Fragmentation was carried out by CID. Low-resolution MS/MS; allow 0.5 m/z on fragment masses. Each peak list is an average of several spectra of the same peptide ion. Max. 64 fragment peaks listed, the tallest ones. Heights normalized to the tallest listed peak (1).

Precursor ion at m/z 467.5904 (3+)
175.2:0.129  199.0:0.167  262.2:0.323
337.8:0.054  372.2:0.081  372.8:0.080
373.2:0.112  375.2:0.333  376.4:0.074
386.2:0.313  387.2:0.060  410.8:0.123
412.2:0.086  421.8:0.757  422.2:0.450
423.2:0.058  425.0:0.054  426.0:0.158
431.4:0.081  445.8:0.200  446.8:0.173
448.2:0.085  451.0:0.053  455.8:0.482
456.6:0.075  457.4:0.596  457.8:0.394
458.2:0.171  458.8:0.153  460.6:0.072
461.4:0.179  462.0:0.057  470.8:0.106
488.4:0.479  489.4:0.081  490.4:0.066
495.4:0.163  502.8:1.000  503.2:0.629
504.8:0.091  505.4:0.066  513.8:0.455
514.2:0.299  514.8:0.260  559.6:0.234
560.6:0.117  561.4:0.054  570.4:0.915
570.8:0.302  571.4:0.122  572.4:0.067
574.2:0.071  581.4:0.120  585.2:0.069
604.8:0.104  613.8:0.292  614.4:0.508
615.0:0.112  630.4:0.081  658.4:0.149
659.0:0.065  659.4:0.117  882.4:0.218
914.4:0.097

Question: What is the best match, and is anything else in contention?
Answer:
1. QM[+15.9949]DPAVIAAIISR (99%)

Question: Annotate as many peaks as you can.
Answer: y(1) = 175.2 | y(2) = 262.2 | y(3) = 375.2 | y(5) = 559.6 | y(6) = 630.4 | b(6) = 658.4 | b(7)++ = 386.2 | b(10)++ = 513.8 | b(11)++ = 570.4 | b(3)-H2O = 373.2 | b(8)++ or y(8)++ = 421.8 | y(9)++ or b(9)++ = 457.4 | y(4) or b(4) = 488.4 | parent-H2O+++ = 462.0 | y(3) isotope = 376.4

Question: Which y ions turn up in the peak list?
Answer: y1, y2, y3, y5 and y6.

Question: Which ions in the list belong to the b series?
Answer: b6, b7, b10 and b11.